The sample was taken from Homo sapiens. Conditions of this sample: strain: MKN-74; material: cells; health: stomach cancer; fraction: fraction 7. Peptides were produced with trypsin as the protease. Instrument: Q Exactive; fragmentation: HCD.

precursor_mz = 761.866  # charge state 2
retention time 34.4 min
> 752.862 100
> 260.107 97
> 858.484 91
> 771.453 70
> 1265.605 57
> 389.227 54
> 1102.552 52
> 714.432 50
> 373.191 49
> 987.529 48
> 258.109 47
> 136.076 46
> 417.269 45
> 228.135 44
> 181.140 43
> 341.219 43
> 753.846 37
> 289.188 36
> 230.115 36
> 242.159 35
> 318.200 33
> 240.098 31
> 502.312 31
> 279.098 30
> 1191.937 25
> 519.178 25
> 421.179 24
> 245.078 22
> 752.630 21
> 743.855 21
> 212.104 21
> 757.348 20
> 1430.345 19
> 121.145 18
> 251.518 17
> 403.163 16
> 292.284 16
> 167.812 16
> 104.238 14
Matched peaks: y1 = 181.140 | y2 = 318.200 | y3 = 417.269 | y6 = 714.432 | y7 = 771.453 | y8 = 858.484 | y9 = 987.529 | y10 = 1102.552 | y11 = 1265.605 | b2 = 258.109 | b3 = 421.179 | b2-18 = 240.098 | b3-18 = 403.163 | b4-17 = 519.178 | a2 = 230.115 | p-18^2 = 752.862 | internal DE = 245.078 | internal YD = 279.098 | imm. Y = 136.076
Candidates:
- QEYDESGPSIVHR(+6) | 99%
Mods: a heavy SILAC label on R13; Bond coverage: 9 of 12; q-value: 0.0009; Measured neutral mass: 1521.717 Da; Order not shown by the fragments: Q1-E2, P8-I10